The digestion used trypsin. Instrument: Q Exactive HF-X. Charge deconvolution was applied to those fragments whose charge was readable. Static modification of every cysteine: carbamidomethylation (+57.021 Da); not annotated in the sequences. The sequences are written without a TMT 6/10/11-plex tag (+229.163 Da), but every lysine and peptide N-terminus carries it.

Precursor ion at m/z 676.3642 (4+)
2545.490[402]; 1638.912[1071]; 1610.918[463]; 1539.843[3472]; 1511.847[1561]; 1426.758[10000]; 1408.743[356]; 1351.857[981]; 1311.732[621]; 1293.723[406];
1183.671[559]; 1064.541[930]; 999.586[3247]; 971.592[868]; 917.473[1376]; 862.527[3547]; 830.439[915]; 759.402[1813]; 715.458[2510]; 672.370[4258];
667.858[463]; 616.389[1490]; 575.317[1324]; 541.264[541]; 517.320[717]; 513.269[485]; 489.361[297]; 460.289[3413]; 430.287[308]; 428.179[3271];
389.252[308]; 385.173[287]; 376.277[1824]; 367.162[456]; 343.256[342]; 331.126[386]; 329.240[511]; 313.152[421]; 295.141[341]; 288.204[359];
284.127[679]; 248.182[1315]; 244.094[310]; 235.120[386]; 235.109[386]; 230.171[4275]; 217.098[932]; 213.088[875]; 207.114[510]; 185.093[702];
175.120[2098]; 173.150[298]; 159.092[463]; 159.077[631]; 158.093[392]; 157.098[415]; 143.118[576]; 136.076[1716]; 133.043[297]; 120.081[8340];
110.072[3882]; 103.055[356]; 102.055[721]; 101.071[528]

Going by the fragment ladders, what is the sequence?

The precursor m/z of 676.3642 at charge 4+ translates to a neutral mass of 2701.428 Da.

y series, C-terminal residue first, counted from water plus a proton (19.018):
y1 175.120: +156.102 = R
y2 288.204: +113.084 = L/I
y3 389.252: +101.048 = T
y4 460.289: +71.037 = A
y5 575.317: +115.028 = D
y6 672.370: +97.053 = P
y7 759.402: +87.032 = S
y8 830.439: +71.037 = A
y9 917.473: +87.034 = S
y10 1064.541: +147.068 = F
Last y ion to whole peptide (MH+): 1637.89 = a stretch that the mass alone does not identify

From a start of one proton (1.007), the b ions read from the N-terminal end:
b1 329.240: +328.233 = V with the terminal +229.16
b2 430.287: +101.047 = T
b3 517.320: +87.033 = S
b4 616.389: +99.069 = V
b5 715.458: +99.069 = V
b6 862.527: +147.069 = F
b7 999.586: +137.059 = H
b9 1183.671: +184.085 = tentatively P + S, order unknown
b10 1311.732: +128.061 = Q
b11 1426.758: +115.026 = D
b12 1539.843: +113.085 = L/I
b13 1638.912: +99.069 = V

So far the sequence reads VTSVVFH<gap 184.085>QDLVFSASPDATLR, with masses in place of the unread parts. Mass does not tell L from I, so L stands for either.

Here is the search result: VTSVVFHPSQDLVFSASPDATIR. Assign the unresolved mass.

- PS: calculated 184.085, observed 184.085
Whole peptide: calculated 2701.428 Da, measured 2701.428.

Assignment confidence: 99%
Peak labels: 101.071 (immonium Q), 110.072 (immonium H), 120.081 (immonium F), 157.098 (internal PS-CO), 158.093 (y_1-NH3), 159.077 (internal SA), 175.120 (y_1), 185.093 (internal PS), 207.114 (internal FS-CO), 213.088 (internal PD), 217.098 (internal FS-H2O), 230.171 (tag ion), 235.109 (internal FS), 235.120 (internal HP), 244.094 (internal QD), 284.127 (internal PDA), 288.204 (y_2), 295.141 (internal PSQ-H2O), 313.152 (internal PSQ), 329.240 (b_1), 331.126 (internal SQD), 385.173 (internal PDAT), 389.252 (y_3), 428.179 (internal PSQD), 430.287 (b_2), 460.289 (y_4), 517.320 (b_3), 541.264 (internal PSQDL), 575.317 (y_5), 616.389 (b_4), 672.370 (y_6), 715.458 (b_5), 759.402 (y_7), 830.439 (y_8), 862.527 (b_6), 917.473 (y_9), 971.592 (a_7), 999.586 (b_7), 1064.541 (y_10), 1183.671 (b_9), 1293.723 (b_10-H2O), 1311.732 (b_10), 1408.743 (b_11-H2O), 1426.758 (b_11), 1511.847 (a_12), 1539.843 (b_12), 1610.918 (a_13), 1638.912 (b_13)